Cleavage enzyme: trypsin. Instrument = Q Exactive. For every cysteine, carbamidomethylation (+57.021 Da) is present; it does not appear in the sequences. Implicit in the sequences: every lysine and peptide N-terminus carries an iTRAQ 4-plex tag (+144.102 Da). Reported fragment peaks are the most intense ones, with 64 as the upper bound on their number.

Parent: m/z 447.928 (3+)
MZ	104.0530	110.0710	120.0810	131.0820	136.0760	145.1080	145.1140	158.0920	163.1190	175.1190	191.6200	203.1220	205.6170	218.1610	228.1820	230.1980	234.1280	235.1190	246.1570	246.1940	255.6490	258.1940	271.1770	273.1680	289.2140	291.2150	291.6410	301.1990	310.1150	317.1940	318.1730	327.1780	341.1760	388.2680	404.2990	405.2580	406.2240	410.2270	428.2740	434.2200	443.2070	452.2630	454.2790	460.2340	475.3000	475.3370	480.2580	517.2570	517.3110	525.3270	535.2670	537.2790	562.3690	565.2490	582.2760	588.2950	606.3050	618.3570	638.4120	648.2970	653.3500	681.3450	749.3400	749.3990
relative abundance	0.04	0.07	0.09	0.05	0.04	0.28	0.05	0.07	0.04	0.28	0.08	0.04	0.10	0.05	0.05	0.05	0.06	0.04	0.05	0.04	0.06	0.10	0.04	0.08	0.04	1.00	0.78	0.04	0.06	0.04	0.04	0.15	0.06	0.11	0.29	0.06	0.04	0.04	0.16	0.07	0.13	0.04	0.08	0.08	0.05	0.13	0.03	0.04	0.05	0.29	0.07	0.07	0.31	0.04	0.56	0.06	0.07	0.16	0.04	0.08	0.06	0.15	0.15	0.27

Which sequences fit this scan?
QHGDVVSAIK
Est. probability: 99%

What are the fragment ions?
imm H (110.0710), intact tag (145.1080), b2++ (205.6170), b3++ (234.1280), b1+ (273.1680), y1+ (291.2150), b4++ (291.6410), internal-HGD (310.1150), b5++ (341.1760), y2+ (404.2990), b2+ (410.2270), y3+ (475.3370), y4+ (562.3690), b4-NH3+ (565.2490), b4+ (582.2760), a5+ (653.3500), b5+ (681.3450)

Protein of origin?
Na(+)/H(+) exchange regulatory cofactor NHE-RF1 (Nherf1, P70441), residues 206 to 215.

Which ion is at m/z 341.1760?
It is b5++ at m/z 341.1760: the first 5 residues (QHGDV), charge 2+.

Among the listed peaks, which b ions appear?
b1, b2, b3, b4 and b5.

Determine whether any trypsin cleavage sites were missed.
Zero.